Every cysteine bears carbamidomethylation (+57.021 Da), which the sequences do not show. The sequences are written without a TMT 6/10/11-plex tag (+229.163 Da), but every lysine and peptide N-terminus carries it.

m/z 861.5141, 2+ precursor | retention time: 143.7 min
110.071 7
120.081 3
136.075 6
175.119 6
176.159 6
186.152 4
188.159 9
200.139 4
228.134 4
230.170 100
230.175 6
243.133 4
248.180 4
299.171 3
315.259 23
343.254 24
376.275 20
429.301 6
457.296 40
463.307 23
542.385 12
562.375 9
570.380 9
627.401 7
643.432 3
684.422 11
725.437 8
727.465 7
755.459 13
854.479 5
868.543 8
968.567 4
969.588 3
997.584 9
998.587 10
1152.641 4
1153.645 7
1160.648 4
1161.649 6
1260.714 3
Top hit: INIGGALEYVSK (secure)
Modifications: only the fixed ones
Formula: C73[13C]8H134N16[15N]2O22
Calculated monoisotopic mass: 1721.0129 Da
Share of listed intensity explained: 85%
Bonds covered: 11 of 11
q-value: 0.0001
Neutral mass: 1721.014 Da
Marked peaks: {"376.275": "y1", "463.307": "y2", "562.375": "y3", "725.437": "y4", "854.479": "y5", "1152.641": "y9", "343.254": "b1", "457.296": "b2", "570.380": "b3", "627.401": "b4", "684.422": "b5", "755.459": "b6", "868.543": "b7", "997.584": "b8", "1160.648": "b9", "315.259": "a1", "429.301": "a2", "542.385": "a3", "727.465": "a6", "969.588": "a8", "200.139": "int NI-28", "228.134": "int NI", "243.133": "int LE", "299.171": "int IGGA", "136.075": "imm. Y", "230.170": "intact tag", "998.587": "b8 13C"}

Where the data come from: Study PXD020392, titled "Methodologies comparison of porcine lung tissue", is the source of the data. The analysed material came from Sus scrofa domesticus. The study compares lung proteomes of control pigs and pigs that breathed hydrogen sulfide, using this as a test case for MS2, SPS-MS3 and real-time-search MS3 acquisition of TMT-labelled peptides. All conditions are pooled in one TMT 11-plex, so each run holds a mix of control and H2S samples and differs only in acquisition method. The sample: material: lung tissue; tmt mix: control and hydrogen sulfide inhalation lung samples; fraction: fraction 4. Enzymatic digestion was performed using trypsin. The instrument in this experiment was Orbitrap Fusion Lumos; ions were fragmented by HCD.